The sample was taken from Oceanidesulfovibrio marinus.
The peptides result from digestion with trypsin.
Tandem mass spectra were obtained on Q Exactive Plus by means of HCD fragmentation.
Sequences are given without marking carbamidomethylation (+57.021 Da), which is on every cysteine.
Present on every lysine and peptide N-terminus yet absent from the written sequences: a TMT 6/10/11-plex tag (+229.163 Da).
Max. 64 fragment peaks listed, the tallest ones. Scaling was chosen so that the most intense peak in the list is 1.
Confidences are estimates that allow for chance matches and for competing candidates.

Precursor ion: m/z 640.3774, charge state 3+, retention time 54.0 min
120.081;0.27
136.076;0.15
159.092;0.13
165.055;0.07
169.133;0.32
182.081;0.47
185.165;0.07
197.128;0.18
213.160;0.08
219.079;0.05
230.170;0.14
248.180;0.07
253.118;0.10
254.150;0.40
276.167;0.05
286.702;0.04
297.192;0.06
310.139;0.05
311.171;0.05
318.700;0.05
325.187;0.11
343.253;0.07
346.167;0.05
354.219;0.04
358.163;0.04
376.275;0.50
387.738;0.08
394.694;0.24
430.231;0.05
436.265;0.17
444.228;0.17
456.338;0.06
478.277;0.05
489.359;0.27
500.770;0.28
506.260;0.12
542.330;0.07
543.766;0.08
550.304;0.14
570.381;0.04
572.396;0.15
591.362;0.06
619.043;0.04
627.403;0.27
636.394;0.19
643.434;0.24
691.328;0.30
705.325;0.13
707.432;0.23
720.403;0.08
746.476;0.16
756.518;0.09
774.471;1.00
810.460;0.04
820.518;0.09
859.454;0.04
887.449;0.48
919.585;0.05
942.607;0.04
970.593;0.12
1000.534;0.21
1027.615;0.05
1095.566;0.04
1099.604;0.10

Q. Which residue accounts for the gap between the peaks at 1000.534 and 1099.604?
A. Observed difference: 99.070. Matching residue: valine (V). Residue mass: 99.068.

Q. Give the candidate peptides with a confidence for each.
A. MSNEPVIVLAM(+15.99)LK
Confidence: 0.99

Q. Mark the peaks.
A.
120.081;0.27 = ?
136.076;0.15 = ?
159.092;0.13 = ?
165.055;0.07 = ?
169.133;0.32 = ?
182.081;0.47 = ?
185.165;0.07 = ?
197.128;0.18 = ?
213.160;0.08 = ?
219.079;0.05 = ?
230.170;0.14 = intact tag
248.180;0.07 = ?
253.118;0.10 = ?
254.150;0.40 = ?
276.167;0.05 = ?
286.702;0.04 = y3-64(2+)
297.192;0.06 = ?
310.139;0.05 = ?
311.171;0.05 = ?
318.700;0.05 = y3(2+)
325.187;0.11 = ?
343.253;0.07 = ?
346.167;0.05 = ?
354.219;0.04 = y4(2+)
358.163;0.04 = ?
376.275;0.50 = y1
387.738;0.08 = ?
394.694;0.24 = ?
430.231;0.05 = b2-18
436.265;0.17 = ?
444.228;0.17 = ?
456.338;0.06 = ?
478.277;0.05 = ?
489.359;0.27 = y2
500.770;0.28 = ?
506.260;0.12 = ?
542.330;0.07 = ?
543.766;0.08 = ?
550.304;0.14 = ?
570.381;0.04 = ?
572.396;0.15 = y3-64
591.362;0.06 = ?
619.043;0.04 = p-64(3+)
627.403;0.27 = ?
636.394;0.19 = y3
643.434;0.24 = y4-64
691.328;0.30 = b4
705.325;0.13 = ?
707.432;0.23 = y4
720.403;0.08 = ?
746.476;0.16 = ?
756.518;0.09 = y5-64
774.471;1.00 = ?
810.460;0.04 = ?
820.518;0.09 = y5
859.454;0.04 = a6
887.449;0.48 = b6
919.585;0.05 = y6
942.607;0.04 = ?
970.593;0.12 = ?
1000.534;0.21 = b7
1027.615;0.05 = ?
1095.566;0.04 = ?
1099.604;0.10 = b8